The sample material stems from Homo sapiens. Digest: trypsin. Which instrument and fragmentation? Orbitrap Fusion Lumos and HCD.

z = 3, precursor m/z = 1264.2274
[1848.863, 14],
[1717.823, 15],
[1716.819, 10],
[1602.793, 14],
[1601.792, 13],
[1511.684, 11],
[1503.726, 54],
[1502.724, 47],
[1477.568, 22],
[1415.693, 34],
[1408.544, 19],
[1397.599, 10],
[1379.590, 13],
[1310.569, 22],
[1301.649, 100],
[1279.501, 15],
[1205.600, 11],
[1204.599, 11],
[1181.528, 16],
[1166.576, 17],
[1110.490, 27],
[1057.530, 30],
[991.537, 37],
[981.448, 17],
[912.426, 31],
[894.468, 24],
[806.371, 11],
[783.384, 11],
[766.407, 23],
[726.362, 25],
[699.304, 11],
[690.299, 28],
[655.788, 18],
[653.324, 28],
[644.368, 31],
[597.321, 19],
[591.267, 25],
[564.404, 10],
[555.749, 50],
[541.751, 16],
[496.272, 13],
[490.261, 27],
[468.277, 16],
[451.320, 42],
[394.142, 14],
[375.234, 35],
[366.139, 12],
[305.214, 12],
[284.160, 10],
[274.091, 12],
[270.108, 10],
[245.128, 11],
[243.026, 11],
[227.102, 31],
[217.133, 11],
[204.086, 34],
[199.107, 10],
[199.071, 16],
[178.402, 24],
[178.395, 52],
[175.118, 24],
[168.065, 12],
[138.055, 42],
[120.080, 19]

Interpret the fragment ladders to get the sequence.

From precursor m/z 1264.2274 and charge 3+, the neutral mass comes to 3789.660 Da.

y ladder from the C-terminus, baseline water + proton = 19.018:
y1 175.118: +156.100 = R
y3 375.234: +200.116 = possibly L/I + S, or T + V
y4 490.261: +115.027 = D
y5 653.324: +163.063 = Y
y6 766.407: +113.083 = L/I
y7 894.468: +128.061 = Q
y8 1057.530: +163.062 = Y
y9 1204.599: +147.069 = F
y10 1301.649: +97.050 = P
y11 1415.693: +114.044 = N
y12 1502.724: +87.031 = S
y13 1601.792: +99.068 = V
y14 1716.819: +115.027 = D
Beyond the last y ion, up to the whole peptide (MH+): 2073.85 = unidentified residues

b ladder (N-terminus first), start = proton (1.007):
b1 468.277: +467.270 = Y with the terminal +304.21
b2 597.321: +129.044 = E
b3 726.362: +129.041 = E
b4 783.384: +57.022 = G
b5 912.426: +129.042 = E
b(n) 1279.501: +367.075 = unidentified residues
b(n) 1408.544: +129.043 = E

Across the two ladders, b 1408.544 to the complement of y 1716.819: 666.31 = unidentified residues

Combined: [+304.2071]-YEEGE<367.075>E<666.31>DVSNPFYQLYD<200.116>R. These steps give only the mass of each gap. Any L could be I.

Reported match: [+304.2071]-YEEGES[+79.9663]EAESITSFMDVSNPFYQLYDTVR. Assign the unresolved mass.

S[+79.9663]EA weighs 367.078, for the gap of 367.075.
SITSFM weighs 666.305, for the gap of 666.31.
TV weighs 200.116, for the gap of 200.116.
Peptide mass: 3789.661 Da (calculated).

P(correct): 0.99
Explained peaks: 120.08 is Imm-F | 175.12 is y1 | 217.13 is int PF-CO | 245.13 is int PF | 305.21 is intact tag | 375.23 is y3 | 394.14 is int FMD | 468.28 is b1 | 490.26 is y4 | 597.32 is b2 | 653.32 is y5 | 726.36 is b3 | 766.41 is y6 | 783.38 is b4 | 894.47 is y7 | 912.43 is b5 | 981.45 is b6-H3PO4 | 1057.53 is y8 | 1110.49 is b7-H3PO4 | 1181.53 is b8-H3PO4 | 1204.60 is y9 | 1205.60 is y9 M+1 | 1279.50 is b8 | 1301.65 is y10 | 1310.57 is b9-H3PO4 | 1397.60 is b10-H3PO4 | 1408.54 is b9 | 1415.69 is y11 | 1477.57 is b10-H2O | 1502.72 is y12 | 1503.73 is y12 M+1 | 1601.79 is y13 | 1602.79 is y13 M+1 | 1716.82 is y14 | 1717.82 is y14 M+1